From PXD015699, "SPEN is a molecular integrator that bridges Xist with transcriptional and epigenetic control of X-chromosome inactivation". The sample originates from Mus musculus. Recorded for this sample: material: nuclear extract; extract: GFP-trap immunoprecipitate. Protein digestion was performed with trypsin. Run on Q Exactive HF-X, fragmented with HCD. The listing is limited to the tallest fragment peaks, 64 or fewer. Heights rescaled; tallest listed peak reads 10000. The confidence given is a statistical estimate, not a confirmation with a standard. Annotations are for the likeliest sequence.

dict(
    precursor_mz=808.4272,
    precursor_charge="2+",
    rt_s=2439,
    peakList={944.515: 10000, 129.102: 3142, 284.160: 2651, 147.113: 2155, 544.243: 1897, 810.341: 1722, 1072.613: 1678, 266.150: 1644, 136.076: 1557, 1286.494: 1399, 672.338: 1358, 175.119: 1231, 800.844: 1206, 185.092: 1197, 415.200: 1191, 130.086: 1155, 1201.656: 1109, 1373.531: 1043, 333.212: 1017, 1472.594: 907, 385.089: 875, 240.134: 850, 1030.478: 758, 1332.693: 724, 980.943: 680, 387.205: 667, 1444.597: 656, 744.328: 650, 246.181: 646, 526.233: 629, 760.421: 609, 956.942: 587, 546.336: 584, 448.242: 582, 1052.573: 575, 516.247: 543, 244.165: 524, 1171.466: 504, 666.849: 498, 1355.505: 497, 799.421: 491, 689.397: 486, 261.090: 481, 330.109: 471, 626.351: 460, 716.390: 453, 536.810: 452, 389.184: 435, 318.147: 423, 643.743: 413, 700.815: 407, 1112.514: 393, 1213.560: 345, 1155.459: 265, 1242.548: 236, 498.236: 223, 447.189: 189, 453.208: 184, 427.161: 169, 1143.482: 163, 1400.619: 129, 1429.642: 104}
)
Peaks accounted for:
| m/z | ion |
|---|---|
| 175.119 | y1 |
| 689.397 | y7 |
| 944.515 | y10 |
| 1072.613 | y11 |
| 536.810 | y11^2 |
| 1201.656 | y12 |
| 1332.693 | y13 |
| 666.849 | y13^2 |
| 716.390 | y14^2 |
| 185.092 | b2 |
| 284.160 | b3 |
| 415.200 | b4 |
| 544.243 | b5 |
| 672.338 | b6 |
| 266.150 | b3-H2O |
| 526.233 | b5-H2O |
| 387.205 | a4 |
| 516.247 | a5 |
| 799.421 | precursor-H2O^2 |
| 261.090 | int ME |
| 318.147 | int SVM |
| 389.184 | int MEK |
| 447.189 | int SVME |
Peptide: PSVMEKPSAGSGILSR, 99%
Formula: C68H118N20O23S
Theoretical neutral mass: 1614.8399 Da
Error: -0.1 ppm
Cleavages seen: 7 of 15
Protein: REST corepressor 2 (Rcor2, Q8C796)
Measured neutral mass: 1614.840 Da
Order not fixed by the main ion series: P1-S2, P7-A9, G10-S15